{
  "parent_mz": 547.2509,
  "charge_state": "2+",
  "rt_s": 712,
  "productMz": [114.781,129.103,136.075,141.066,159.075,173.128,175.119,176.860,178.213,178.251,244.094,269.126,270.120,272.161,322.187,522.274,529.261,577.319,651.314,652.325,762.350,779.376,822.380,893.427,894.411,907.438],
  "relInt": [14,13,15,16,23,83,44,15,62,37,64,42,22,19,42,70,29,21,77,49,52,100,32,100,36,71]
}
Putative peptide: ADGAQEAEFR (confident, 99%)
Mods: none | Calculated monoisotopic mass: 1092.4836 Da | Mass error: +3.3 ppm | Intensity explained: 47% | Neutral mass: 1092.487 Da
Matched peaks:
| m/z | ion |
|---|---|
| 175.119 | y1 +R |
| 322.187 | y2 +F |
| 522.274 | y4 +AE |
| 651.314 | y5 +E |
| 779.376 | y6 +Q |
| 907.438 | y8 +GA |
| 244.094 | b3 +ADG |
| 762.350 | y6-NH3 |
| 159.075 | a2 |

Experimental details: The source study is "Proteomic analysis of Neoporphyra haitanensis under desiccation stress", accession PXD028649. The sample material stems from Pyropia haitanensis. Experimental condition: material: thalli; treatment: hydrated (control). Digest: trypsin. Which instrument and fragmentation? Orbitrap Fusion Lumos and HCD.